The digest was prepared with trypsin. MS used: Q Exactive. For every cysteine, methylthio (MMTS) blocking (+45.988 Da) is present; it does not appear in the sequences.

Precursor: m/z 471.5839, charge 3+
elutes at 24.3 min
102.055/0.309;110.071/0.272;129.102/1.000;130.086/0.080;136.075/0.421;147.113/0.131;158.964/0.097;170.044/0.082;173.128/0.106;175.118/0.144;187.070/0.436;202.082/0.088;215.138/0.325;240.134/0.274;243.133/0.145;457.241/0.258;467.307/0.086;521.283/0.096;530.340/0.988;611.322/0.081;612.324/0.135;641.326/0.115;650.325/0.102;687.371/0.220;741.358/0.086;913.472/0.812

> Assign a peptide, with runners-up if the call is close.
* IEEKPESEPAKR, almost certain

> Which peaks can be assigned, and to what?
[(175.118, "y1 +R"), (687.371, "y6"), (913.472, "y8 +PE"), (457.241, "y8 2+"), (521.283, "y9 2+ +K"), (650.325, "y11 2+ +EE"), (243.133, "b2 +IE"), (641.326, "y11-H2O 2+"), (215.138, "a2"), (102.055, "immonium E")]

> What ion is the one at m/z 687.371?
Assignment for m/z 687.371: y6, i.e. the last 6 residues (SEPAKR), charge 1+.

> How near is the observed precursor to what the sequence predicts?
A theoretical m/z of 471.5842 puts the error at -0.6 ppm.